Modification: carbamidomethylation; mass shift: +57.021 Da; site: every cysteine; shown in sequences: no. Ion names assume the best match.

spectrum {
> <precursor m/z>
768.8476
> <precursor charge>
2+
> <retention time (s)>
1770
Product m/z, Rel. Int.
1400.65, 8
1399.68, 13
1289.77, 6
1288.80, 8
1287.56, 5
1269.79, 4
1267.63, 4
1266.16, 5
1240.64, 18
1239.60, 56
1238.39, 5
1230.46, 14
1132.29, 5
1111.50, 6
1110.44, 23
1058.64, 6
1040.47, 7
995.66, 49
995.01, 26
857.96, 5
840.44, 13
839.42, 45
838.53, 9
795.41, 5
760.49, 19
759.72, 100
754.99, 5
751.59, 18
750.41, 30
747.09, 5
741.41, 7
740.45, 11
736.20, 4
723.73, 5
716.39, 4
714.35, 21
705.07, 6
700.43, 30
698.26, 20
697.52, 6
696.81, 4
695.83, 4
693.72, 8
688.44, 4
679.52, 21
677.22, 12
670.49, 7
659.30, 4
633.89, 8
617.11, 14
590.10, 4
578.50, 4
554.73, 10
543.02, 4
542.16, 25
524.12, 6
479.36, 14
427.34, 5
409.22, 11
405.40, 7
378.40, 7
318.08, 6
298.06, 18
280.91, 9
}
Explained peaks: 479.36 (y5+) | 578.50 (y6+ +V) | 679.52 (y7+ +T) | 839.42 (y8+ +C) | 995.66 (y10+ +GV) | 1110.44 (y11+ +D) | 1239.60 (y12+ +E) | 1399.68 (y13+ +C) | 700.43 (y13++) | 298.06 (b2+ +HC) | 542.16 (b4+ +ED) | 698.26 (b6+ +GV) | 1230.46 (b11+) | 1287.56 (b12+ +G) | 409.22 (b3-H2O+) | 524.12 (b4-H2O+) | 1040.47 (b9-H2O+) | 759.72 (precursor-H2O++) | 543.02 (b4+ M+1) | 840.44 (y8+ M+1) | 1111.50 (y11+ M+1) | 1240.64 (y12+ M+1) | 1400.65 (y13+ M+1)
First choice: HCEDGVCTVTAGPK(+6) [0.99]
PTMs: a heavy SILAC label on K14
Molecular formula: C55[13C]6H99N19O23S2
Calculated mass: 1535.6804 Da
Precursor mass error: +0.2 ppm
Share of listed intensity explained: 60%
Taxon: Mus musculus
Neutral mass: 1535.681 Da

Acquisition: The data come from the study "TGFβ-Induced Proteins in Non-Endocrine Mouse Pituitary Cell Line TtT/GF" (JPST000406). The sample derives from Mus musculus. Experimental condition: strain: TtT/GF; material: cultured cells; silac mix: vehicle (light) and SB431542 TGFβ receptor I inhibitor (heavy); fraction: fraction 6. Proteolytic enzyme: trypsin. Instrument | LTQ Orbitrap. Fragment masses are of low resolution, good to about 0.5 m/z.